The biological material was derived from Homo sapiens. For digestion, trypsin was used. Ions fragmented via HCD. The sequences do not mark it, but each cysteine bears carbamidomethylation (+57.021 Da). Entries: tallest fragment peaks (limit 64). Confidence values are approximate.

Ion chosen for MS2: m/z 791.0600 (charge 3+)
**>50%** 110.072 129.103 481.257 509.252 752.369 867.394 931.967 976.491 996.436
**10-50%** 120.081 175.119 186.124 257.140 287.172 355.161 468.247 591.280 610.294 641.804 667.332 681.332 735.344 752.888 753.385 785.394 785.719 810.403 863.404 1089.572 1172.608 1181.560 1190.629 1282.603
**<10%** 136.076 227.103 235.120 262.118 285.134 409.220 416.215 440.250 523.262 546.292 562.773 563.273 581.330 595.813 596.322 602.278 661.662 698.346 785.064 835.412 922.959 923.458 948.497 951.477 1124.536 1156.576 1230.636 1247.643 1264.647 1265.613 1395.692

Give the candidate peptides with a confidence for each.
(pyro)-QLFHPEQLITGKEDAASNYAR
How sure: confident, 99%
Alternatives: n/a

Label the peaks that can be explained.
imm(H)	110.072
imm(F)	120.081
imm(Y)	136.076
y1+	175.119
int. GK	186.124
int. PE	227.103
int. HP	235.120
int. FH-CO	257.140
int. FH	285.134
int. TGK	287.172
b3-NH3+	355.161
y3+	409.220
int. TGKE	416.215
int. PEQL	468.247
a4+	481.257
b4+	509.252
y4+	523.262
y10++	562.773
y10++ isotope	563.273
int. PEQLI	581.330
y11++	591.280
b10++	595.813
y5+	610.294
y12++	641.804
y18+++	667.332
y6+	681.332
y13++	698.346
b6+	735.344
y7+	752.369
b13++	752.888
b13++ isotope	753.385
p-H2O+++	785.064
p-NH3+++	785.394
b14++	810.403
a7+	835.412
b7+	863.404
y8+	867.394
y17-H2O++	922.959
y17-NH3++	923.458
y17++	931.967
a8+	948.497
b8+	976.491
y9+	996.436
b9+	1089.572
y10+	1124.536
b10-H2O+	1172.608
y11+	1181.560
b10+	1190.629
b11+	1247.643
y12+	1282.603
y13+	1395.692